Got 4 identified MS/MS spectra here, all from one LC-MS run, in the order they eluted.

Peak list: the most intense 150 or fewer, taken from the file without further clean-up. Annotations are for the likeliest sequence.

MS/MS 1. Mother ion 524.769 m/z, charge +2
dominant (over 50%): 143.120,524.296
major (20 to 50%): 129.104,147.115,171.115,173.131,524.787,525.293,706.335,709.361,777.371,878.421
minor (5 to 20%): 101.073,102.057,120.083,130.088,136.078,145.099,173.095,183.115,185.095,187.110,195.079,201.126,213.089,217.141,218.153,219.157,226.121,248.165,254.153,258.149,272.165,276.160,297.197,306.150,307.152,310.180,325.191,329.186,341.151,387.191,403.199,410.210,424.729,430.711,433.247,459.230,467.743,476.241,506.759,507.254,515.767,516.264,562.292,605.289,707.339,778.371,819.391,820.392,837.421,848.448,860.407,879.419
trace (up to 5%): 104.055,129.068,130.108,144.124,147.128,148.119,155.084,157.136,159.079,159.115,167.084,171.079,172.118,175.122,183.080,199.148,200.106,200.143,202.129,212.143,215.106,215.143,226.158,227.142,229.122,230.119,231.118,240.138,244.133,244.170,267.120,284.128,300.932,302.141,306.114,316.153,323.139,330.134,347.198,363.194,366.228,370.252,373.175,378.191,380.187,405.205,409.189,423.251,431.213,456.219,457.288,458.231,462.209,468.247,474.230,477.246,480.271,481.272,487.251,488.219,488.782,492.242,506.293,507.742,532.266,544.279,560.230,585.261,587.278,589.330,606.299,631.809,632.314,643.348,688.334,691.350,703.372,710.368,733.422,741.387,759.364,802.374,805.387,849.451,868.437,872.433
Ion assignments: 143.120 (a2), 706.335 (y6), 129.104 (y1-H2O), 878.421 (y8), 147.115 (y1), 171.115 (b2), 777.371 (y7), 476.241 (y4), 130.088 (y1-NH3), 430.711 (y8-H2O++), 515.767 (prec-H2O++), 254.153 (b3-H2O), 276.160 (y2), 605.289 (y5), 272.165 (b3), 707.339 (y6 iso1), 258.149 (y2-H2O), 325.191 (b4-H2O), 879.419 (y8 iso1), 102.057 (imm. E), 778.371 (y7 iso1), 516.264 (prec-H2O++ iso1), 860.407 (y8-H2O), 387.191 (y3-H2O), 172.118 (b2 iso1), 405.205 (y3), 458.231 (y4-H2O), 759.364 (y7-H2O), 487.251 (y9-H2O++), 130.108 (y1-H2O iso1), 302.141 (internal ATE), 144.124 (a2 iso1), 477.246 (y4 iso1), 380.187 (y7-H2O++), 431.213 (y8-H2O++ iso1), 284.128 (internal ATE-H2O), 148.119 (y1 iso1), 587.278 (y5-H2O), 330.134 (internal EAE), 373.175 (internal ATEA), 244.170 (a3)
Possible peptides: {"GLTATEAEEK": "99%"}
Molecular formula: C43H73N11O19
Monoisotopic mass: 1047.5084 Da
Backbone bonds with an ion: 8 of 9
Organism: Carnobacterium maltaromaticum
Measured neutral mass: 1047.523 Da
Probable second peptide in the scan: SLDKIESEK/2 at m/z 524.79, with 201.126 (b2), 316.153 (b3), 363.194 (y3), 733.422 (y6), 848.448 (y7)

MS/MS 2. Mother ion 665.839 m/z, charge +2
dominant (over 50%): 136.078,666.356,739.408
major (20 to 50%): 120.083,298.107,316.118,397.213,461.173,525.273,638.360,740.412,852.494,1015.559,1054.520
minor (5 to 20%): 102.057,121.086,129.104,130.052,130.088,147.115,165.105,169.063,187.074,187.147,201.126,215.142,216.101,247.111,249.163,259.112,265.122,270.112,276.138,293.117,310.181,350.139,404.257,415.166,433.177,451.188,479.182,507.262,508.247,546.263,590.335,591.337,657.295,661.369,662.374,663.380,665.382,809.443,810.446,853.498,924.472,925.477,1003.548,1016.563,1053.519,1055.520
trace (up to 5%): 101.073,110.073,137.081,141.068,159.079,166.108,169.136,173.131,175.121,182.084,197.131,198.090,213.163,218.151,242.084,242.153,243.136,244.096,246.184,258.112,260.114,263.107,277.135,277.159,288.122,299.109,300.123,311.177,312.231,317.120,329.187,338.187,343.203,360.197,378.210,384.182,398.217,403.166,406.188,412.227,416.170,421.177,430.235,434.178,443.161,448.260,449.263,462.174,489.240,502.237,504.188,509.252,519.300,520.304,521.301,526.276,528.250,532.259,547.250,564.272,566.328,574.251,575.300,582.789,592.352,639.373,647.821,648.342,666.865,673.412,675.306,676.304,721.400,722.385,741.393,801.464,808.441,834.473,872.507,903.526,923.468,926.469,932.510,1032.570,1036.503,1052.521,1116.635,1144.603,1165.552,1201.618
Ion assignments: 739.408 (y6), 136.078 (imm. Y), 852.494 (y7), 316.118 (b3), 740.412 (y6 iso1), 298.107 (b3-H2O), 397.213 (y3), 1015.559 (y8), 461.173 (b4-H2O), 525.273 (y4), 638.360 (y5), 102.057 (a1), 169.063 (b2-H2O), 187.074 (b2), 147.115 (y1), 853.498 (y7 iso1), 249.163 (internal YI-CO), 216.101 (internal QS), 1016.563 (y8 iso1), 508.247 (y4-NH3), 129.104 (y1-H2O), 293.117 (internal EY), 310.181 (y2), 215.142 (internal IT), 507.262 (y4-H2O), 265.122 (internal EY-CO), 479.182 (b4), 451.188 (a4), 350.139 (internal GEY), 187.147 (internal IT-CO), 130.088 (y1-NH3), 137.081 (imm. Y iso1), 675.306 (b6-H2O), 526.276 (y4 iso1), 101.073 (imm. Q), 343.203 (internal TIQ), 329.187 (internal IQS), 462.174 (b4-H2O iso1), 378.210 (internal YIT), 1144.603 (y9), 430.235 (internal TIQS), 159.079 (a2), 398.217 (y3 iso1), 242.153 (internal IQ), 197.131 (internal IT-H2O), 722.385 (y6-NH3), 1201.618 (y10), 277.159 (internal YI), 360.197 (internal YIT-H2O), 288.122 (a3), 721.400 (y6-H2O), 317.120 (b3 iso1), 509.252 (y4-NH3 iso1), 311.177 (internal IQS-H2O), 676.304 (b6-H2O iso1), 299.109 (b3-H2O iso1), 198.090 (internal QS-H2O)
Possible peptides: {"EGEYITIQSYK": "99%"}
Molecular formula: C60H91N13O21
Monoisotopic mass: 1329.6452 Da
Backbone bonds with an ion: 10 of 10
Organism: Carnobacterium maltaromaticum
Measured neutral mass: 1329.663 Da
Probable second peptide in the scan: FQEDFAAAATTR/2 at m/z 664.33, with 175.121 (y1), 276.138 (b2), 448.260 (y4), 590.335 (y6), 661.369 (y7), 808.441 (y8), 923.468 (y9), 1052.521 (y10)

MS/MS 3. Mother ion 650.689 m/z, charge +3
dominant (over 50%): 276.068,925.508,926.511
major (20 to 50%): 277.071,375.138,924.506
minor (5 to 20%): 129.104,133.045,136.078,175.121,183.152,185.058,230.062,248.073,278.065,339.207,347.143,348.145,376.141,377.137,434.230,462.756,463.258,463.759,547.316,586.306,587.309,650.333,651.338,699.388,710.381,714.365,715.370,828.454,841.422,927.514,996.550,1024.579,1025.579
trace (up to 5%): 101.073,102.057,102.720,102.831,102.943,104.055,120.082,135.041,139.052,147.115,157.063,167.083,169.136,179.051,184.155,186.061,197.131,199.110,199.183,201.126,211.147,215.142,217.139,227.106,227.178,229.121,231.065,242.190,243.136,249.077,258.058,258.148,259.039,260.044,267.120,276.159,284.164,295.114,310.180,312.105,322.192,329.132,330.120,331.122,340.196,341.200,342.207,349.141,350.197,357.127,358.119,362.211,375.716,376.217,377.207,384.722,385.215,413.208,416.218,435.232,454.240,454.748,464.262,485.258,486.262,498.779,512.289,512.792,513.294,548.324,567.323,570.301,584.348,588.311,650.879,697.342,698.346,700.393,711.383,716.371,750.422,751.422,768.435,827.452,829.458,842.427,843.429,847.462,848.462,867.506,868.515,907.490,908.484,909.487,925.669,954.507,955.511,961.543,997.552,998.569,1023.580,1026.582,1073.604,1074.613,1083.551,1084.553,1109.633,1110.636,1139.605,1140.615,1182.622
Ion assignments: 841.422 (y7), 710.381 (y6), 434.230 (y4), 547.316 (y5), 129.104 (y1-H2O), 996.550 (b9), 136.078 (imm. Y), 842.427 (y7 iso1), 954.507 (y8), 375.716 (b7-H2O++), 1083.551 (y9), 711.383 (y6 iso1), 997.552 (b9 iso1), 104.055 (imm. M), 584.348 (b5), 102.057 (imm. E), 147.115 (y1), 750.422 (b7-H2O), 867.506 (b8), 768.435 (b7), 435.232 (y4 iso1), 416.218 (y4-H2O), 567.323 (b5-NH3), 377.207 (y3), 284.164 (b5-NH3++), 955.511 (y8 iso1), 1109.633 (b10), 1084.553 (y9 iso1), 242.190 (b2), 548.324 (y5 iso1), 751.422 (b7-H2O iso1), 1182.622 (y10), 258.148 (y2-H2O), 376.217 (b7-H2O++ iso1), 843.429 (y7 iso2), 498.779 (b9++), 276.159 (y2), 868.515 (b8 iso1), 1110.636 (b10 iso1), 384.722 (b7++)
Possible peptides: {"LKEVNPSVEIMYIGTEK": "90%"}
Molecular formula: C87H144N20O28S
Monoisotopic mass: 1949.0180 Da
Backbone bonds with an ion: 12 of 16
Organism: Carnobacterium maltaromaticum
Measured neutral mass: 1949.045 Da
Probable second peptide in the scan: C(+57.02)DVPLQTYFR/2 at m/z 649.82, with 175.121 (y1), 276.068 (b2), 322.192 (y2), 375.138 (b3), 485.258 (y3), 586.306 (y4), 714.365 (y5), 827.452 (y6), 924.506 (y7), 1023.580 (y8)

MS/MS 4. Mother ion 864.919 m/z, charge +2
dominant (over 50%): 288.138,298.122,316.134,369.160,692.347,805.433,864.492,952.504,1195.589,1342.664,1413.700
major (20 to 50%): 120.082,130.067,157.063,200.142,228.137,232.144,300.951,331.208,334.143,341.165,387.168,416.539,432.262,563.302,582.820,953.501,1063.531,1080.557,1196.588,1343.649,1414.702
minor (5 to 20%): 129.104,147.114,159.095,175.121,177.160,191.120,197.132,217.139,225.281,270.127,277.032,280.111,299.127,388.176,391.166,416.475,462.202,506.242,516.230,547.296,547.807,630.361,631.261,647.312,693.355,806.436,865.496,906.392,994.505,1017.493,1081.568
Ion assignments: 1195.589 (y10), 952.504 (y8), 692.347 (y6), 369.160 (b3-H2O), 1342.664 (y11), 805.433 (y7), 1413.700 (y12), 298.122 (b2-H2O), 316.134 (b2), 288.138 (a2), 120.082 (imm. F), 1080.557 (y9), 387.168 (b3), 1414.702 (y12 iso1), 432.262 (y4), 563.302 (y5), 1196.588 (y10 iso1), 232.144 (y2), 331.208 (y3), 1063.531 (y9-NH3), 953.501 (y8 iso1), 334.143 (internal AFD), 516.230 (b4-H2O), 693.355 (y6 iso1), 391.166 (internal FDQ), 806.436 (y7 iso1), 906.392 (b7-H2O), 175.121 (y1), 1081.568 (y9 iso1), 631.261 (b5-H2O), 159.095 (imm. W), 299.127 (b2-H2O iso1), 462.202 (internal AFDQ), 388.176 (b3 iso1)
Possible peptides: {"EWAFDQFIEMTVGR": "99%"}
Molecular formula: C79H113N19O23S
Monoisotopic mass: 1727.7977 Da
Backbone bonds with an ion: 12 of 13
Organism: Carnobacterium maltaromaticum
Measured neutral mass: 1727.823 Da

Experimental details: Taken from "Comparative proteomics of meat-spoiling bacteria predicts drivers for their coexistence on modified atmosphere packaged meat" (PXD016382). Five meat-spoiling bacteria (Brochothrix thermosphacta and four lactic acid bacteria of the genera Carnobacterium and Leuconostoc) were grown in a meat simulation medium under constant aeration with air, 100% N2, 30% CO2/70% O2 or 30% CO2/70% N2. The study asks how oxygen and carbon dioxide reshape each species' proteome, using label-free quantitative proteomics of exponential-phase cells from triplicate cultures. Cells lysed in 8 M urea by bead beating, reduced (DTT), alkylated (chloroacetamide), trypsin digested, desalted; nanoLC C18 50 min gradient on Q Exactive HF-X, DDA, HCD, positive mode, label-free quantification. Enzymatic digestion was performed using trypsin. Fragment spectra were generated by HCD and measured on Q Exactive HF-X.